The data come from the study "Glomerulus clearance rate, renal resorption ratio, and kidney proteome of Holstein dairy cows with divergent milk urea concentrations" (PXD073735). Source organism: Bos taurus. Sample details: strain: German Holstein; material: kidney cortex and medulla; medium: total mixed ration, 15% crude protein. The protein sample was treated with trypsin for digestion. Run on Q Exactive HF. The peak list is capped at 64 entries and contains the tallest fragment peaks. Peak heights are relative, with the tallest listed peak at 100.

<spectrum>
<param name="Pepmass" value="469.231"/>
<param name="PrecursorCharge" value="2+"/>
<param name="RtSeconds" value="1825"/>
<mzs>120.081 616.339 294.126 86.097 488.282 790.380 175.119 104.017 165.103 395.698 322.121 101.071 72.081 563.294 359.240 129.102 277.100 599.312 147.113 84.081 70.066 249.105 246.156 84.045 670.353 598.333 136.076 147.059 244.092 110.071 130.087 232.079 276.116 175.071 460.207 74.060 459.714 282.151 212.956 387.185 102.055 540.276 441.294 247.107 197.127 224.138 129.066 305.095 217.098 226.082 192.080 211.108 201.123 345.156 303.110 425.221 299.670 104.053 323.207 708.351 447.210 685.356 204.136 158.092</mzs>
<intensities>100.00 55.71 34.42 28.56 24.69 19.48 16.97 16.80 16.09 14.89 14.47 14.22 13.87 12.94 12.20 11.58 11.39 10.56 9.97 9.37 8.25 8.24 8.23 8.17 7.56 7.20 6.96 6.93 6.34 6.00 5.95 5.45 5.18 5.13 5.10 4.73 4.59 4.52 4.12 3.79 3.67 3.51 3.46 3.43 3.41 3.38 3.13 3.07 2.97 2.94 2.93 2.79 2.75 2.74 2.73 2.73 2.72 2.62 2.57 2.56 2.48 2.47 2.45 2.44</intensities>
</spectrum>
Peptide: FC(+71.04)QELAR [99%]
Calculated monoisotopic mass: 936.4487 Da
Share of listed intensity explained: 60%
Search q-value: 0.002
Organism: Bos taurus
Measured neutral mass: 936.447 Da
Labelled peaks: 120.081 is F immonium, 616.339 is y5, 294.126 is a2, 86.097 is L/I immonium, 488.282 is y4, 790.380 is y6, 175.119 is y1, 395.698 is y6++, 322.121 is b2, 101.071 is Q immonium, 359.240 is y3, 599.312 is y5-NH3, 246.156 is y2, 84.045 is E-H2O immonium, 598.333 is y5-H2O, 387.185 is y6-NH3++, 102.055 is E immonium, 303.110 is internal-C(+71.04)Q, 299.670 is y5-H2O++, 158.092 is y1-NH3